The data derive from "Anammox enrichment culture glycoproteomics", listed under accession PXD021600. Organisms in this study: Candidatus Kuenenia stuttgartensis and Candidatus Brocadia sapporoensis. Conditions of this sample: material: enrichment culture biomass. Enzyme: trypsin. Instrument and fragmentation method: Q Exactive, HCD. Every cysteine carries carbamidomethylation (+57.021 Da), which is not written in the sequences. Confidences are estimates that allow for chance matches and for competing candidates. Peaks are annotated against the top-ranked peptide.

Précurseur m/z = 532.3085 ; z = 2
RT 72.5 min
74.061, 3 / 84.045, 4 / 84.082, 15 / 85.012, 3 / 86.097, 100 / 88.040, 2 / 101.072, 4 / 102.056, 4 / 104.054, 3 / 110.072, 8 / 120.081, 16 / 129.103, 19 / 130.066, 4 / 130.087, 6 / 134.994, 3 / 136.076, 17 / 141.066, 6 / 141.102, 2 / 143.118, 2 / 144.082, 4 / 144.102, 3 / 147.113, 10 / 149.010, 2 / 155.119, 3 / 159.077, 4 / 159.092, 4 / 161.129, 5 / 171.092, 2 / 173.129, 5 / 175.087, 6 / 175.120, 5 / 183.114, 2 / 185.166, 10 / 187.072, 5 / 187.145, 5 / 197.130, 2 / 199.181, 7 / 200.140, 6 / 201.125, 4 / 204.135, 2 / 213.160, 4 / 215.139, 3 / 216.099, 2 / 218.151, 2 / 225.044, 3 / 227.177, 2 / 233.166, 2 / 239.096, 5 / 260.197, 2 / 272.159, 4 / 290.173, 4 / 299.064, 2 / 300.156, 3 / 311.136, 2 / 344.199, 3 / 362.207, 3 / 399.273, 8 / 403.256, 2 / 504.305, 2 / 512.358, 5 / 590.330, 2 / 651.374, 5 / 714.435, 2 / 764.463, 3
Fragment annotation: 147.113 is y1 +K | 290.173 is y2 +E[Methyl] | 403.256 is y3 +L | 504.305 is y4 +T | 651.374 is y5 +F | 764.463 is y6 +I | 187.072 is b2 +AD | 300.156 is b3 +I | 129.103 is y1-H2O | 130.087 is y1-NH3 | 159.077 is a2 | 272.159 is a3 | 187.145 is internal TL-CO | 197.130 is internal TL-H2O | 199.181 is internal II-CO | 215.139 is internal TL | 227.177 is internal II | 344.199 is internal IFT-H2O | 362.207 is internal IFT | 74.061 is immonium T | 84.082 is immonium K-NH3 | 86.097 is immonium L/I | 88.040 is immonium D | 120.081 is immonium F
Peptide call: ADIIFTLE[Methyl]K
How sure: favoured